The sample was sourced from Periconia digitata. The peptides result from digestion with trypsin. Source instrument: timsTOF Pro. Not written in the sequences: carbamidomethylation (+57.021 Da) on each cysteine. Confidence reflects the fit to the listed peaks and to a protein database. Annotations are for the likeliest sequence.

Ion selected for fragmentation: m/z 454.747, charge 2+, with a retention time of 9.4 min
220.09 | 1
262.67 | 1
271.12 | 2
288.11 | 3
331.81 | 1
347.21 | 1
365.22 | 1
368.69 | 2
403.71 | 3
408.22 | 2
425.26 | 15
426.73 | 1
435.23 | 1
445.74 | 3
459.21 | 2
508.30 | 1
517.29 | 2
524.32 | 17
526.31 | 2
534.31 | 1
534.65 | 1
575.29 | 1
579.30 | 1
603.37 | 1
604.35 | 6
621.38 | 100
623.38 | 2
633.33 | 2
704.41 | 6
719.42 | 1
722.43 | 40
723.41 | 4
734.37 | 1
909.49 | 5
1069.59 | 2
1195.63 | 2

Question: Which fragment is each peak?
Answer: [(425.26, "y3 +HLR"), (524.32, "y4 +V"), (262.67, "y4++"), (621.38, "y5 +P"), (722.43, "y6 +T"), (288.11, "b3 +GET"), (734.37, "b7"), (604.35, "y5-NH3"), (704.41, "y6-H2O"), (445.74, "parent-H2O++"), (435.23, "internal TPVH")]

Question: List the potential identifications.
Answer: GETPVHLR (confidence 99%)

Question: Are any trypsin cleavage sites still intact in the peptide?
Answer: There are none.

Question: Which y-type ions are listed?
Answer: y3, y4, y5 and y6.